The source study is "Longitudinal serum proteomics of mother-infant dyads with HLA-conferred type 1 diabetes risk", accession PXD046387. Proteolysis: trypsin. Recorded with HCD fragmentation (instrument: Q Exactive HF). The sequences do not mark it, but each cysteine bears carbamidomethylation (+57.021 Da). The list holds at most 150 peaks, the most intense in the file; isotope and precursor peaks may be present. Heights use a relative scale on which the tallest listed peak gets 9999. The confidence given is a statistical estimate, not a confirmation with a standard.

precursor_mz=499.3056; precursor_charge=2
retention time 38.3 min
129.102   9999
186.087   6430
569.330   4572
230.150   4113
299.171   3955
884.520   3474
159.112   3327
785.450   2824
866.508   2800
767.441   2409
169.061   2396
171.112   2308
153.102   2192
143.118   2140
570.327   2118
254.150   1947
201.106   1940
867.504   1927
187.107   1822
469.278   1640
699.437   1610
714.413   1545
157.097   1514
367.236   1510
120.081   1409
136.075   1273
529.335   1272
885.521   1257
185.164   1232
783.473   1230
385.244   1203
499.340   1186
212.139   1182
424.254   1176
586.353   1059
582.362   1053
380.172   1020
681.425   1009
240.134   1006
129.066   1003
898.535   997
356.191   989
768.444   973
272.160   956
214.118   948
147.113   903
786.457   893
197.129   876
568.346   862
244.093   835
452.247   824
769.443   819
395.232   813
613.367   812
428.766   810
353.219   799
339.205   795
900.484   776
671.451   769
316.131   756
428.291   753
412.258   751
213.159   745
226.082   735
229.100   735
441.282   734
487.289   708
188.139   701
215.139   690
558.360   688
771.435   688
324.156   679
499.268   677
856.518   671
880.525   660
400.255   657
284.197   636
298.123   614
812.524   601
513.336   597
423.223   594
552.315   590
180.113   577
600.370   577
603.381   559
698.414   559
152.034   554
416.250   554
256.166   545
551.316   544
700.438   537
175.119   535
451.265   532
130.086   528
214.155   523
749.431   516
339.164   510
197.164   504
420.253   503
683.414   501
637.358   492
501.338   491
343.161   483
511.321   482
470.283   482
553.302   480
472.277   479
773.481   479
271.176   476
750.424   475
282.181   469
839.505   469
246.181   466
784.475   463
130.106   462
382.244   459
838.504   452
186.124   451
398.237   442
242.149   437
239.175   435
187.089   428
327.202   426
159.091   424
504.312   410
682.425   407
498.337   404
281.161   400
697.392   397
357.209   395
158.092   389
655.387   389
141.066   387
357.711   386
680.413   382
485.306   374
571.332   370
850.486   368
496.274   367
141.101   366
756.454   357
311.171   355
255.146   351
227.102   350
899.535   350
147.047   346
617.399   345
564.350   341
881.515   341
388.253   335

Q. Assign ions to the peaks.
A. y2 +PV (215.139); y5 +GSK (487.289); y6 +I (600.370); y7 +V (699.437); y8 +L (812.524); b2 +QG (186.087); b3 +L (299.171); b4 +V (398.237); b5 +I (511.321); b6 +G (568.346); b8 +SK (783.473); b9 +P (880.525); y2-H2O (197.129); y4-H2O (412.258); y5-H2O (469.278); y6-H2O (582.362); y7-H2O (681.425); b2-NH3 (169.061); b3-H2O (281.161); b6-NH3 (551.316); a2 (158.092); a3 (271.176); b2 13C (187.089); y5-H2O 13C (470.283); y7-H2O 13C (682.425); y7 13C (700.438); b8 13C (784.475)

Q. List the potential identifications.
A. QGLVIGSKPV
Est. probability: 98%